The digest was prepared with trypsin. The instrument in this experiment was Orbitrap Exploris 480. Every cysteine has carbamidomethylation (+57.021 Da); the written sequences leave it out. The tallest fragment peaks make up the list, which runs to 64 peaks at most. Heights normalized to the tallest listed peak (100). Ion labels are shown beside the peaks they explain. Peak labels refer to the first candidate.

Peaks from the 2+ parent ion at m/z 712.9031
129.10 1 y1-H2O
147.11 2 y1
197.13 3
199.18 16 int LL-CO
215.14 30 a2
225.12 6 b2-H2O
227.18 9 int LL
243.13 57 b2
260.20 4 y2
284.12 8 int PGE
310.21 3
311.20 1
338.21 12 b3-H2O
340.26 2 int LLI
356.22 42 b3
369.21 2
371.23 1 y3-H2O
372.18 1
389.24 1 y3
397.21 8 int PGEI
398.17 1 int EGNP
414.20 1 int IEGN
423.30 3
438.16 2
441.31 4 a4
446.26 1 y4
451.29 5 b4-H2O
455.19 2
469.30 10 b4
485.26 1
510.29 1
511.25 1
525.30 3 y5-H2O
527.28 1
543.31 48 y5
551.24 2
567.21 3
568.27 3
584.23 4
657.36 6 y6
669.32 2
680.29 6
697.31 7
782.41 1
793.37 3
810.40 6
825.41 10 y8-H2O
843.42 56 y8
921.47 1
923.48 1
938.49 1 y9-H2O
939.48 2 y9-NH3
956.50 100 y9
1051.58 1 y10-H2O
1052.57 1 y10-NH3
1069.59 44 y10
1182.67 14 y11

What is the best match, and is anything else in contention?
{"ELLIIEGNPGEIK": 0.99}

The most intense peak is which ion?
m/z: 956.50 | Ion: y9 | Description: the last 9 residues (IEGNPGEIK), charge 1+

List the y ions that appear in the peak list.
y1, y2, y3, y4, y5, y6, y8, y9, y10 and y11.